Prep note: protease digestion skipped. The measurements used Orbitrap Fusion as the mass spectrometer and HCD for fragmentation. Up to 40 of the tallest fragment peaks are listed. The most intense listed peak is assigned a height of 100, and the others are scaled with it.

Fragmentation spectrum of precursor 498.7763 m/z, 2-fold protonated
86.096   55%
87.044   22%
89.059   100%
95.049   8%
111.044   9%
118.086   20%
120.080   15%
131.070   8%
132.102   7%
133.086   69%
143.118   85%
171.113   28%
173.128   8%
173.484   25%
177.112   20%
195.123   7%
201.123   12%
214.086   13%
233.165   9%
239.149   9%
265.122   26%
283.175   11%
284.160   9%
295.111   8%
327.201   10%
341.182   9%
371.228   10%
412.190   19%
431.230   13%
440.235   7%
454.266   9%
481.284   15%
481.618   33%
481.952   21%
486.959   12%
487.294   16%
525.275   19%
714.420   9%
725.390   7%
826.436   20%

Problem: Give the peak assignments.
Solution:
- a2, 143.118
- imm. L/I, 86.096
- b2, 171.113
- y2, 265.122
- y7, 826.436
- y1, 118.086
- y3, 412.190
- y4, 525.275
- imm. F, 120.080
- y2-CH4SO, 201.123
- b7-H2O, 714.420
- b5-H2O, 454.266
- b4-H2O, 341.182
- y6, 725.390

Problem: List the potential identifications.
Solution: GITSILFM(ox)V [confident]

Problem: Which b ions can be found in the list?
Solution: b2.